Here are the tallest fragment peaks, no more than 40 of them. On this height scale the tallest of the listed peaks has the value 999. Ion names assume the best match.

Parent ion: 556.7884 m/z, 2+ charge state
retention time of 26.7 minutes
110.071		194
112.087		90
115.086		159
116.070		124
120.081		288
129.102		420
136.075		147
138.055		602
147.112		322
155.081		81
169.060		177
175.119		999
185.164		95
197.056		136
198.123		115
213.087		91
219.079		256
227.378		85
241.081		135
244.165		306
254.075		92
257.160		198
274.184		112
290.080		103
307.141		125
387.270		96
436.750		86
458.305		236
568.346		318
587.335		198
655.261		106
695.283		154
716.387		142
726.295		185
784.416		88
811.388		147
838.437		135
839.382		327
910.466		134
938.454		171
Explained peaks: 175.119 [y1]; 274.184 [y2]; 387.270 [y3]; 458.305 [y4]; 587.335 [y5]; 716.387 [y6]; 436.750 [y7²⁺]; 241.081 [b2]; 655.261 [b5]; 726.295 [b6]; 839.382 [b7]; 938.454 [b8]; 257.160 [y2-NH3]; 213.087 [a2]; 811.388 [a7]; 112.087 [imm R-NH3]
Plausible peptides:
1. (pyro)-QEREEALVR - 99%
Monoisotopic mass: 1111.5622 Da | Mass error: +0.1 ppm | Matched intensity: 42% | Backbone bonds with an ion: 7 of 8 | Precursor neutral mass: 1111.562 Da

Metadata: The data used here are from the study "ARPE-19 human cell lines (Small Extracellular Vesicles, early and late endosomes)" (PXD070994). The sample originates from Homo sapiens. Experimental condition: strain: ARPE-19; material: late endosomes; genotype: wild type. Proteins were proteolysed with trypsin. Spectra from Q Exactive HF.